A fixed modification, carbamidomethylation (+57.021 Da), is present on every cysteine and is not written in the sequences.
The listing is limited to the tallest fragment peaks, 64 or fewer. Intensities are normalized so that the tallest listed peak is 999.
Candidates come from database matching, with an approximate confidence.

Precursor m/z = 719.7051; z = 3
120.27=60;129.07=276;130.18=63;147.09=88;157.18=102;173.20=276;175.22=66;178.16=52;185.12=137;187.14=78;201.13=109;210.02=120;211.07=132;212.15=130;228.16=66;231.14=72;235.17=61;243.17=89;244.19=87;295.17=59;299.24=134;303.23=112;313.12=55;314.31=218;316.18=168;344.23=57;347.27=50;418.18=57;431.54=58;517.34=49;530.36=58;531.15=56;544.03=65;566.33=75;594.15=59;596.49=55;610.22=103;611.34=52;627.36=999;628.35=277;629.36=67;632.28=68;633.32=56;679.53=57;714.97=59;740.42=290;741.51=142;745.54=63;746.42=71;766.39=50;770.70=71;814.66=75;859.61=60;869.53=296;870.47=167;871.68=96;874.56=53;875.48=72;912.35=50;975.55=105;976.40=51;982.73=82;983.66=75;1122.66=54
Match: ALNPSQTSMSGTLELPNIGAR
Certainty: secure
Other contenders: n/a
Molecular formula: C90H153N27O32S; Monoisotopic mass: 2156.0896 Da; Error: +1.8 ppm; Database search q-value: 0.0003; From protein: Sialic acid-binding Ig-like lectin 14 (SIGLEC14, Q08ET2); Location: 292-312; Species: Homo sapiens; Residues the ladder does not order: A1-L2, P4-T12, N17-I18, G19-A20
Peaks accounted for: [(157.18, "a2 or y1-H2O"), (175.22, "y1"), (185.12, "b2"), (228.16, "y2-H2O"), (299.24, "b3"), (303.23, "y3"), (314.31, "y6^2+"), (530.36, "y5"), (627.36, "y6"), (628.35, "y6 isotope"), (740.42, "y7"), (741.51, "y7 isotope"), (814.66, "b16^2+"), (869.53, "y8"), (870.47, "y8 isotope"), (982.73, "y9"), (1122.66, "y11-H2O")]

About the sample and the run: Species sampled: Homo sapiens. The sample: material: cerebrospinal fluid; time: first demyelinating attack. Proteins were subjected to digestion with trypsin. Instrument: Orbitrap Fusion. Low-resolution MS/MS; allow 0.5 m/z on fragment masses.